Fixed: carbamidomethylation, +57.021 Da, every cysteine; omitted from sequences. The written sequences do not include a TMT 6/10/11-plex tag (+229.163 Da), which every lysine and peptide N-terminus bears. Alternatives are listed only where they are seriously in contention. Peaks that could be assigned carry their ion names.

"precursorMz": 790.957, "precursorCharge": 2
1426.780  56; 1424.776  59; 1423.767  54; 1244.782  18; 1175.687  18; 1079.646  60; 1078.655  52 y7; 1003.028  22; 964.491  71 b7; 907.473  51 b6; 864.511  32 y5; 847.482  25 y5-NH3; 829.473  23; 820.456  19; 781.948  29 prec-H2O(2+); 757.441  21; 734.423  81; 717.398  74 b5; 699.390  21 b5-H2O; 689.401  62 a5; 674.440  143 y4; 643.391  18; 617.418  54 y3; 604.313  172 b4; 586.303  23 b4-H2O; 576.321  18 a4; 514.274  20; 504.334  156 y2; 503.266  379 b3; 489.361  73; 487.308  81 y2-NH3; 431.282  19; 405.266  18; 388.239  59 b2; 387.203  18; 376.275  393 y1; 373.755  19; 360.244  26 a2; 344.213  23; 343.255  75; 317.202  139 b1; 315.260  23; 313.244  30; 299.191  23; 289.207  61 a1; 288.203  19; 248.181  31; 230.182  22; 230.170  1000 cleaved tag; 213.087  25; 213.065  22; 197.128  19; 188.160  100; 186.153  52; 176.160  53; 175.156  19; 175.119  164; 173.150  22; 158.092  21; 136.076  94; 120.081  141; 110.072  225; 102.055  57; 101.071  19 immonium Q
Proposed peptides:
#1 SADTLW[+3.9949]GIQK: strong, 90%
Modifications: oxidation to kynurenine on W6 | Molecular formula: C65[13C]8H119N15[15N]2O21 | Theoretical neutral mass: 1579.8976 Da | Intensity explained: 63% | Protein match: L-lactate dehydrogenase A chain (Ldha, P06151) | Measured neutral mass: 1579.899 Da | Residues the ladder does not order: none

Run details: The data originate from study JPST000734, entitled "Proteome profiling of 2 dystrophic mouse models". Species of origin: Mus musculus. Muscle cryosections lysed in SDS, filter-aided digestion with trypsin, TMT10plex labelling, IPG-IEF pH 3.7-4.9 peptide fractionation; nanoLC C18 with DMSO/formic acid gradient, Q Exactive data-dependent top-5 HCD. Experimental condition: strain: C57BL/6 background; material: tibialis anterior muscle; health: mixed: healthy and Duchenne muscular dystrophy models; multiplexed genotypes: wild type, mdx, mdx52 (3 mice each); fraction: IEF fraction 71. Digestion of the proteins employed trypsin. Instrument = Q Exactive; fragmentation = HCD.